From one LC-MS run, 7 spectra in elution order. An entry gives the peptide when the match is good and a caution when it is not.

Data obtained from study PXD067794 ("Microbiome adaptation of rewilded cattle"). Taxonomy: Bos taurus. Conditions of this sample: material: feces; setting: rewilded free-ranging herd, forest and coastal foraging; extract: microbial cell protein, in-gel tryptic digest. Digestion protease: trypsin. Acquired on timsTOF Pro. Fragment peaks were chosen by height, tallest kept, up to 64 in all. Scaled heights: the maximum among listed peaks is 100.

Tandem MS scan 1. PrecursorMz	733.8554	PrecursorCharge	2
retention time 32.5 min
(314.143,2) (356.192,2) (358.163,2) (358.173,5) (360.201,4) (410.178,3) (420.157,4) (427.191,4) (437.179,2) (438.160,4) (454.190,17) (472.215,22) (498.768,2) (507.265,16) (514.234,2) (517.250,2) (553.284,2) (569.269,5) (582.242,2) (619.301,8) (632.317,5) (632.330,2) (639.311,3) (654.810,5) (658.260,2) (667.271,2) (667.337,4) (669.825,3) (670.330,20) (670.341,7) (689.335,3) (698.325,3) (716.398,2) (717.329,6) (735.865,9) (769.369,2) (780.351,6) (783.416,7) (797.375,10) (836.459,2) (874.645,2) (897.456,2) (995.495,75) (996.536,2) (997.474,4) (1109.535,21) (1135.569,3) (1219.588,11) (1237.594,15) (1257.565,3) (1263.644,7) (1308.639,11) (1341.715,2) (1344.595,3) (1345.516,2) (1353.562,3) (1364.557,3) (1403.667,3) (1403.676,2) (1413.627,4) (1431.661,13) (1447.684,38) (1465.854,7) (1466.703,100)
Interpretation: ASGYKYLDYMQK
Reliability: tentative, 40%
Alternative assignments: -
Neutral mass: 1465.696 Da
Ion assignments: 472.215 is y7-NH3(2+) | 507.265 is b5 | 569.269 is y4 | 654.810 is y10(2+) | 667.271 is y5-NH3 | 670.330 is b6 | 689.335 is y11-H2O(2+) | 698.325 is y11(2+) | 780.351 is y6-NH3 | 783.416 is b7 | 797.375 is y6 | 1308.639 is y10 | 1466.703 is p

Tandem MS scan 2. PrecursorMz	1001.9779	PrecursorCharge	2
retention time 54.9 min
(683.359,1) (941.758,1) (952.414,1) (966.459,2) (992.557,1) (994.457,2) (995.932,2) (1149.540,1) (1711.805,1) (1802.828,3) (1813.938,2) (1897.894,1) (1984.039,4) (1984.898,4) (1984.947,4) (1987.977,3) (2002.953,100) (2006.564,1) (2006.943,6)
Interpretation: no confident match
Neutral mass: 2001.941 Da

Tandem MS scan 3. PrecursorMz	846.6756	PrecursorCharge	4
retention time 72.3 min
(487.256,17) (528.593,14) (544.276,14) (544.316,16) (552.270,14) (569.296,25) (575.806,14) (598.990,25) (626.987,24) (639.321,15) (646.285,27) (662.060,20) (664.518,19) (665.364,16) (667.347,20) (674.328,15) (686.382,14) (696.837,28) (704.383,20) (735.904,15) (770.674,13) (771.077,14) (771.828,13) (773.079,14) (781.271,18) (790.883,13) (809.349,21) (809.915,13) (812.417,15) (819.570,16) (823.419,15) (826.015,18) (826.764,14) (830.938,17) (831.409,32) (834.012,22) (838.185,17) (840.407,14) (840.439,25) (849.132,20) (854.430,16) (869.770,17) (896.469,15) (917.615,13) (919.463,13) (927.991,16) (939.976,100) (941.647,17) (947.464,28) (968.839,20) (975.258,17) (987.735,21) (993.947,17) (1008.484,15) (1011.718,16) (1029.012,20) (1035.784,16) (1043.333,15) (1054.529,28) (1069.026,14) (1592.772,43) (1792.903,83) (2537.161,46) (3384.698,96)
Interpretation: AFAM[Oxidation]IIDKLEEDISSSM[Oxidation]TNSTAASRPPVTLR
Reliability: doubtful, 25%
Alternative assignments: -
Neutral mass: 3382.673 Da
Ion assignments: 626.987 is y18(3+) | 639.321 is b11(2+) | 696.837 is b12(2+) | 735.904 is y14(2+) | 831.409 is b15-H2O(2+) | 840.407 is b15(2+) | 896.469 is y17(2+) | 939.976 is y18(2+) | 1592.772 is b14

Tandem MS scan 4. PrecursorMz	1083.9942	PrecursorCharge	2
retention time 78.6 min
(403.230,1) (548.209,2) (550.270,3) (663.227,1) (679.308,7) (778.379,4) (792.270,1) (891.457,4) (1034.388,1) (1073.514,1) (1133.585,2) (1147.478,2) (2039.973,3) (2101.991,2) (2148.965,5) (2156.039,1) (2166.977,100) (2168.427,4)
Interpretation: unknown
Neutral mass: 2165.974 Da

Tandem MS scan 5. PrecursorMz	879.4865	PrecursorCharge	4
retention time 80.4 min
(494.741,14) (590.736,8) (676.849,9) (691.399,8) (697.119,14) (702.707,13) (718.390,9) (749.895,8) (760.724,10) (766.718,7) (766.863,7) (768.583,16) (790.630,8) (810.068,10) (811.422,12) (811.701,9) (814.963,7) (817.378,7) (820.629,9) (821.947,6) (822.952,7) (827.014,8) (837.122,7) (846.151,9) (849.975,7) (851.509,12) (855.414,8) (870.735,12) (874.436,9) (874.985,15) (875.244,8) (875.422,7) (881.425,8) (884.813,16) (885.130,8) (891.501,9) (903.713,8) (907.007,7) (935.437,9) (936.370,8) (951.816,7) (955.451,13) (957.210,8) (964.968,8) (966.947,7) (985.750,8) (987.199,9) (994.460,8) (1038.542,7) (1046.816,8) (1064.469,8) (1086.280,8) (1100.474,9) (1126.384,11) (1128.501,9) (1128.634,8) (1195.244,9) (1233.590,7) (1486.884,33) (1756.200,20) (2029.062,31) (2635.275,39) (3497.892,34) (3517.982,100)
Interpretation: no reliable match
Neutral mass: 3513.917 Da

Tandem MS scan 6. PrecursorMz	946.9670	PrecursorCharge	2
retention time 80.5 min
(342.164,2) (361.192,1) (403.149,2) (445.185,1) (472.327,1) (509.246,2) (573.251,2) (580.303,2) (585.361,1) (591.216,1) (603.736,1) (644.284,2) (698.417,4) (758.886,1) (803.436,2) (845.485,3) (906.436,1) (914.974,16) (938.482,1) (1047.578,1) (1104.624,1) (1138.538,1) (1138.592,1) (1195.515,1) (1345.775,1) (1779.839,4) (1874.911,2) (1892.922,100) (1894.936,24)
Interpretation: unidentified
Neutral mass: 1891.919 Da

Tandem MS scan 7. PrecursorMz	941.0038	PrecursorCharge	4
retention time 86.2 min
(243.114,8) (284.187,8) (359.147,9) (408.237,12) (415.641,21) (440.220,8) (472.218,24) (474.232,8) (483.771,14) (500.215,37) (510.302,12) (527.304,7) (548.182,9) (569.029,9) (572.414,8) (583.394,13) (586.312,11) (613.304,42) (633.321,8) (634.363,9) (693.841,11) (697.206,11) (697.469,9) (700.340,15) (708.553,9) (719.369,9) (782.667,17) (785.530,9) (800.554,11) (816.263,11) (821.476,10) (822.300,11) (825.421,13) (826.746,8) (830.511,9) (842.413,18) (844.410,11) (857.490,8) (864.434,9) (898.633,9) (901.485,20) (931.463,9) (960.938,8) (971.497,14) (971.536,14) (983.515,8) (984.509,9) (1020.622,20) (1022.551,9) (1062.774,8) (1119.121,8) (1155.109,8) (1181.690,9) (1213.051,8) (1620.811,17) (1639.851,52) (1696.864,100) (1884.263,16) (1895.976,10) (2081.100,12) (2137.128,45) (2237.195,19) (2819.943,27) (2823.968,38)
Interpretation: no reliable match
Neutral mass: 3759.986 Da